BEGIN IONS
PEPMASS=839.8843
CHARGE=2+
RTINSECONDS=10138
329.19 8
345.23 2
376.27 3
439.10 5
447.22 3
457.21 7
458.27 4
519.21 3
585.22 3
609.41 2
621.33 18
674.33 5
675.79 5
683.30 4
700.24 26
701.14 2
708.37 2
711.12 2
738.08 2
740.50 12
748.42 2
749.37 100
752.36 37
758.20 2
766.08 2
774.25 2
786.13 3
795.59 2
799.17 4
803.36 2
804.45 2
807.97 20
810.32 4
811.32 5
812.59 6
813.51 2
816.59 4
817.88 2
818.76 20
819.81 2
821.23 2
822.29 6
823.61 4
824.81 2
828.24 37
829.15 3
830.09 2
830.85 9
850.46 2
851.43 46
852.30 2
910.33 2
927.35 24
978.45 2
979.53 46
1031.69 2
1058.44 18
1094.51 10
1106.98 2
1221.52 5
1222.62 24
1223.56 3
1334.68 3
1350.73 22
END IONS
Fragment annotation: 329.19 (y2 +M(ox)Y), 457.21 (y3 +Q), 585.22 (y4 +Q), 700.24 (y5 +D), 828.24 (y6 +Q), 927.35 (y7 +V), 1058.44 (y8 +M), 1221.52 (y9 +Y), 1334.68 (y10 +L), 345.23 (b1 +(tmt)-D), 458.27 (b2 +L), 621.33 (b3 +Y), 752.36 (b4 +M), 851.43 (b5 +V), 979.53 (b6 +Q), 1094.51 (b7 +D), 1222.62 (b8 +Q), 1350.73 (b9 +Q), 439.10 (y3-H2O), 683.30 (y5-NH3), 810.32 (y6-H2O), 811.32 (y6-NH3), 830.85 (precursor-H2O++), 701.14 (y5 iso1), 829.15 (y6 iso1), 852.30 (b5 iso1), 1223.56 (b8 iso1)
What it could be:
  (tmt)-DLYMVQDQQM(ox)Y	0.99
Modified residues: a TMT 6/10/11-plex tag on the N-terminus and oxidation on M10
Molecular formula: C70[13C]4H112N15[15N]O24S2
Precursor error: -2.4 ppm
Intensity explained: 61%
Cleavages seen: 9 of 10
Organism: Rattus norvegicus
Specificity: one end was not made by the enzyme
Order not fixed by the main ion series: M10-Y11

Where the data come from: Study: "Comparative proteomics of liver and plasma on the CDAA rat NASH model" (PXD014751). Species of origin: Rattus norvegicus. Protease for the digest: trypsin. Which instrument and fragmentation? Orbitrap Fusion Lumos and CID. Low-resolution MS/MS; allow 0.5 m/z on fragment masses.